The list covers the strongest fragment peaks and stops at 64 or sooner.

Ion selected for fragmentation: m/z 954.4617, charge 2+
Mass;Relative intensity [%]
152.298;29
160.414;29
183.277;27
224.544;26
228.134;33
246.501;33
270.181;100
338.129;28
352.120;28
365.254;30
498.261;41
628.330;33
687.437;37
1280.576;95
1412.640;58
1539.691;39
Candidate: GVLVQMSESSTGAYHDVK [weak]
Measured neutral mass: 1906.909 Da
Ion assignments: 228.134 internal VQ | 270.181 b3 | 498.261 y4 | 1280.576 y12 | 1539.691 y14

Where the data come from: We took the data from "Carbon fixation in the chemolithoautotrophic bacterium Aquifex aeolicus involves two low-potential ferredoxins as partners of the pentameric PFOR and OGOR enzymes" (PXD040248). The biological source of the sample is Aquifex aeolicus. Recorded for this sample: strain: VF5; material: cells; medium: SME mineral medium with thiosulfate under H2/CO2; time: late exponential phase; extract: total protein extract (5% SDS), S-Trap digestion. Proteolytic enzyme: trypsin. Instrument and fragmentation method: Q Exactive, HCD.